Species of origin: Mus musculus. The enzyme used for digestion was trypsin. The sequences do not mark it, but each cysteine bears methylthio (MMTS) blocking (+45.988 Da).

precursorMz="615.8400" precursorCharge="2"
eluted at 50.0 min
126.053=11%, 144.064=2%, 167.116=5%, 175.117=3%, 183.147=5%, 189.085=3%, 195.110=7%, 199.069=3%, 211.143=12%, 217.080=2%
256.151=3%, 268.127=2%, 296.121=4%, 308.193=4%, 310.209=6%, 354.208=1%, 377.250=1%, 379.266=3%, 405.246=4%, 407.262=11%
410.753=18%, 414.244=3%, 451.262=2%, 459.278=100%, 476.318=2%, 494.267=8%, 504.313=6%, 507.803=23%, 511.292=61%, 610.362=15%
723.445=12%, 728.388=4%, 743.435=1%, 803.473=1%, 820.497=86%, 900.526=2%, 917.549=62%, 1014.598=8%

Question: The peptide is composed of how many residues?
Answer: Residue count: 12.

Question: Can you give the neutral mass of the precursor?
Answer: A neutral mass of 1229.665 Da follows from (m/z − 1.00728) × 2.

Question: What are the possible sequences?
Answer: DTPPPLVPPAAR [99%]

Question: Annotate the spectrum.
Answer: 175.117 -> y1 +R; 414.244 -> y4 +PAA; 511.292 -> y5 +P; 610.362 -> y6 +V; 723.445 -> y7 +L; 820.497 -> y8 +P; 410.753 -> y8++; 917.549 -> y9 +P; 459.278 -> y9++; 1014.598 -> y10 +P; 507.803 -> y10++; 217.080 -> b2 +DT; 494.267 -> y5-NH3; 803.473 -> y8-NH3; 900.526 -> y9-NH3; 199.069 -> b2-H2O; 296.121 -> b3-H2O; 189.085 -> a2; 167.116 -> int PP-CO; 183.147 -> int PL-CO; 195.110 -> int PP; 211.143 -> int PL; 308.193 -> int PPL; 310.209 -> int PLV; 405.246 -> int PPPL; 407.262 -> int PPLV; 504.313 -> int PPPLV

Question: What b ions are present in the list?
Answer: b2.